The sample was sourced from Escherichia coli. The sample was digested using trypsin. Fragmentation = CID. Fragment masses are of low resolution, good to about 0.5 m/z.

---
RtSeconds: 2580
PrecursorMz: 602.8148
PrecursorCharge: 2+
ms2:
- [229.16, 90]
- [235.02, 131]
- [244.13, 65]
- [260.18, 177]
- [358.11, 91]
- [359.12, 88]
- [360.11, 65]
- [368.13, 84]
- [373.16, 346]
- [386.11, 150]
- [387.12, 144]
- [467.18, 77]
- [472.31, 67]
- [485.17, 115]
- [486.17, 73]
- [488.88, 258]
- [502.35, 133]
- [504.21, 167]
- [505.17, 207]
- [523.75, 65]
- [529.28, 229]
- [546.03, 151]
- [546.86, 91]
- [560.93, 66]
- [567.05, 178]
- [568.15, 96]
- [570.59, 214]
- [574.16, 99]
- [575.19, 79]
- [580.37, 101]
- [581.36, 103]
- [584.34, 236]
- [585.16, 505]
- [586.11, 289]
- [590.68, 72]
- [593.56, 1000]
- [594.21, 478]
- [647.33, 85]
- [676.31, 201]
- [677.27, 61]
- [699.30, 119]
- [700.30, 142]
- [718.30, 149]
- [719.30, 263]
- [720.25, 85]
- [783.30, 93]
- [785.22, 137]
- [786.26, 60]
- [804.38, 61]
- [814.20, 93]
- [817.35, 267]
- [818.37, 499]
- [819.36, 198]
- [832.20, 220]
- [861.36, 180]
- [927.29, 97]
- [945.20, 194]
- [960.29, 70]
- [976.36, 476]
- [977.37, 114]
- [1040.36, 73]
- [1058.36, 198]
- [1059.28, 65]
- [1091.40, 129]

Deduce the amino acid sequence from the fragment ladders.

The 2+ precursor ion, m/z 602.8148, has neutral mass 1203.615 Da.

y series | from C-terminus | start H2O + H+ (19.018):
y2 260.18: +241.16 = a gap that could be K/Q + L/I
y3 373.16: +112.98 = L/I
y4 472.31: +99.15 = V
y5 529.28: +56.97 = G
y6 676.31: +147.03 = tentatively F, or M(+15.99)
y7 804.38: +128.07 = K/Q
y8 861.36: +56.98 = G
y9 976.36: +115.00 = D
y10 1091.40: +115.04 = D
How far from the last y ion to MH+? 113.22 = L/I

Reading from the N-terminal end, the b series starts at a proton (1.007):
b ion 832.20: +831.19 = an unresolved gap
b ion 945.20: +113.00 = L/I
b ion 1058.36: +113.16 = L/I
Remaining mass between the last b ion and MH+ - H2O: 128.25 = K/Q

Partial sequence: LDDG(K/Q)(147.03 Da)GVLL(K/Q). Read L as L or I.

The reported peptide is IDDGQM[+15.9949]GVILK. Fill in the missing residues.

147.03 = M[+15.9949] (calculated 147.035)
Total: 1203.617 Da calculated, 1203.615 Da from the precursor.

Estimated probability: 0.99
Fragment assignments:
260.18 y(2)
373.16 y(3)
472.31 y(4)
488.88 y(9)^2+
529.28 y(5)
593.56 prec-H2O^2+
676.31 y(6)
677.27 y(6) iso1
804.38 y(7)
814.20 b(8)-H2O
832.20 b(8)
861.36 y(8)
927.29 b(9)-H2O
945.20 b(9)
976.36 y(9)
977.37 y(9) iso1
1040.36 b(10)-H2O
1058.36 b(10)
1059.28 b(10) iso1
1091.40 y(10)